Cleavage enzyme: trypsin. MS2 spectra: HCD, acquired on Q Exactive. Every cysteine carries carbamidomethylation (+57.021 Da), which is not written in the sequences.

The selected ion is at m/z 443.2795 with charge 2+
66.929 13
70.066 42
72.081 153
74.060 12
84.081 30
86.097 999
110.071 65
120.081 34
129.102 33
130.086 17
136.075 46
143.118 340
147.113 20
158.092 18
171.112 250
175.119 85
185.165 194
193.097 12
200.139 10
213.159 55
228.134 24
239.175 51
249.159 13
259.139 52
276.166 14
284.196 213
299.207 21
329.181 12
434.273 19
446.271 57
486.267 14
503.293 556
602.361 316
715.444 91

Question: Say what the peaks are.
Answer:
- 72.081: imm(V)
- 74.060: imm(T)
- 86.097: imm(L/I)
- 143.118: a2
- 158.092: y1-NH3
- 171.112: b2
- 175.119: y1
- 185.165: internal LV-CO
- 213.159: internal LV
- 228.134: internal GGI
- 259.139: y2-NH3
- 276.166: y2
- 284.196: b3
- 329.181: internal GGIT
- 434.273: prec-H2O^2+
- 446.271: y4
- 486.267: y5-NH3
- 503.293: y5
- 602.361: y6
- 715.444: y7

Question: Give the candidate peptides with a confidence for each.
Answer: GLLVGGITR
Confidence: 99%
Could also be: none

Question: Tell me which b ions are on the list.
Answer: b2 and b3.

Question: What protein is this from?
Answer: Flagellar Assembly Protein A N-terminal region domain-containing protein (Cst_c07250, L7VMP2, Thermoclostridium stercorarium), residues 303 to 311.

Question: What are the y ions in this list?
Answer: y1, y2, y4, y5, y6 and y7.